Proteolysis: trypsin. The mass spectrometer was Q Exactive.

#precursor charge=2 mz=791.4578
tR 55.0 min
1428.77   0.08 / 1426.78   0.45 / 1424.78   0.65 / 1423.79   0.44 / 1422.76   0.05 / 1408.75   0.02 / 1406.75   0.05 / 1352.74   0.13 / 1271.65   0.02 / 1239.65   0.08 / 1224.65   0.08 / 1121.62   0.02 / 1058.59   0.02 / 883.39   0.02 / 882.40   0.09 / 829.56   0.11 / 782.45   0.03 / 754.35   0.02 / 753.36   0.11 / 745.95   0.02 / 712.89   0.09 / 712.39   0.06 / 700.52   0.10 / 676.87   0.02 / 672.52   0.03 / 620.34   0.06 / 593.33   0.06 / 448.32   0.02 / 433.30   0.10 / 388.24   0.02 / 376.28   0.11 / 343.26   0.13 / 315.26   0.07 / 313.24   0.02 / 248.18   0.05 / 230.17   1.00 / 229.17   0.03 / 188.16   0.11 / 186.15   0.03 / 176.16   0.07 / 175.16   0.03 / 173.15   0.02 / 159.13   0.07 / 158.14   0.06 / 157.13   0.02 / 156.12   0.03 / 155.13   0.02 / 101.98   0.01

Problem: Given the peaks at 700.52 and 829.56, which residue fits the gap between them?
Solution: The peaks are 129.04 apart, matching glutamate (E) with residue mass 129.04.

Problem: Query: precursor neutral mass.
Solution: Take the m/z, subtract 1.00728, multiply what remains by 2, and you get 1580.901 Da.

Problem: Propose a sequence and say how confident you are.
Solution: (tmt)-LK(tmt)EC(cam)C(cam)GK(tmt) (0.99)

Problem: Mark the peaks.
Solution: tag ion at 230.17; a1 at 315.26; b1 at 343.26; y1 at 376.28; y2 at 433.30; y3 at 593.33; y6(2+) at 620.34; a2 at 672.52; b2 at 700.52; y4 at 753.36; parent-18(2+) at 782.45; b3 at 829.56; y5 at 882.40; y6 at 1239.65

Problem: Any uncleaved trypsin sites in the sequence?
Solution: Count: 1. Location: after K2.